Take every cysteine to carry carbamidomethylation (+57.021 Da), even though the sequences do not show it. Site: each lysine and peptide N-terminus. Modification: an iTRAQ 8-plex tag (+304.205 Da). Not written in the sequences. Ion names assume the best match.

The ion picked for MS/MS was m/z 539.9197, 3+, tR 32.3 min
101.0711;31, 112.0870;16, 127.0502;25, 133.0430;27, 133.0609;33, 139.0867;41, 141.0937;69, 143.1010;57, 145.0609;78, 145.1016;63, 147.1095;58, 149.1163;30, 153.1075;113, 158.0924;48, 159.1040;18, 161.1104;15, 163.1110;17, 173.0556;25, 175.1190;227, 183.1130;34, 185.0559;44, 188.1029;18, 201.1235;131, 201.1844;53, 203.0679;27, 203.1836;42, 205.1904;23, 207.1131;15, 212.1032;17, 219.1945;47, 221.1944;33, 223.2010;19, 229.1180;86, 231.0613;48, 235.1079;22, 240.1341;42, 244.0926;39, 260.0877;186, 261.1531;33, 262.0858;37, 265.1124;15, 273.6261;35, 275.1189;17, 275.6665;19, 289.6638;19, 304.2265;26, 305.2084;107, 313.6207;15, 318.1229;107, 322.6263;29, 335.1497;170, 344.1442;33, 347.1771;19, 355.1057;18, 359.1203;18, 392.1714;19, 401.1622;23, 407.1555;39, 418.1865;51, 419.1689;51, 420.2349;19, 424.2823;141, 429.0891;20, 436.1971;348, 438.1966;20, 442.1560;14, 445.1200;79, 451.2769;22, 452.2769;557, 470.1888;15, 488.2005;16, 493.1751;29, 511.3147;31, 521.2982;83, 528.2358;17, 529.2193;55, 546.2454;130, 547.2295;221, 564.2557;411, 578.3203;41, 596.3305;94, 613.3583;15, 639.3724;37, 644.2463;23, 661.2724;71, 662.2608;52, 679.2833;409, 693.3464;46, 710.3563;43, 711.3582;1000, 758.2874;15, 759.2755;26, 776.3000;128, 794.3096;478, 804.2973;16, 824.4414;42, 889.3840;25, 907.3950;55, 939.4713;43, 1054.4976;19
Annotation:
* 175.1190 = y1+
* 335.1497 = y2+
* 436.1971 = y3+
* 564.2557 = y4+
* 679.2833 = y5+
* 794.3096 = y6+
* 907.3950 = y7+
* 452.2769 = b1+
* 596.3305 = b3+
* 711.3582 = b4+
* 824.4414 = b5+
* 939.4713 = b6+
* 1054.4976 = b7+
* 158.0924 = y1-NH3+
* 318.1229 = y2-NH3+
* 418.1865 = y3-H2O+
* 419.1689 = y3-NH3+
* 546.2454 = y4-H2O+
* 547.2295 = y4-NH3+
* 273.6261 = y4-H2O++
* 661.2724 = y5-H2O+
* 662.2608 = y5-NH3+
* 776.3000 = y6-H2O+
* 889.3840 = y7-H2O+
* 521.2982 = b2-H2O+
* 578.3203 = b3-H2O+
* 693.3464 = b4-H2O+
* 424.2823 = a1+
* 511.3147 = a2+
* 127.0502 = internal SG-H2O
* 145.0609 = internal SG
* 173.0556 = internal GD
* 201.1235 = internal DL-CO
* 203.0679 = internal DD-CO
* 229.1180 = internal DL
* 231.0613 = internal DD
* 244.0926 = internal DQ
* 260.0877 = internal SGD
* 262.0858 = internal TC
* 344.1442 = internal DLD
* 359.1203 = internal DDQ
* 401.1622 = internal GDLD
* 101.0711 = imm Q
* 112.0870 = imm R-NH3
* 133.0430 = imm C(cam)
* 305.2084 = tag ion
ID: FSGDLDDQTCR (99%)
Modified residues: only the fixed ones | Elemental formula: C59[13C]7H104N19[15N]O25S | Monoisotopic mass: 1616.7407 Da | Precursor error: -2.1 ppm | Share of listed intensity explained: 78% | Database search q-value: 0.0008 | Precursor neutral mass: 1616.737 Da | Order taken from the database: S2-G3

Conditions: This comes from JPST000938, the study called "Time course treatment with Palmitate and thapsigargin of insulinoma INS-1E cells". Sample from Rattus rattus. Conditions of this sample: material: INS-1E insulinoma cells; strain: INS-1E. Proteins were subjected to digestion with trypsin. Acquisition: HCD on LTQ Orbitrap Velos.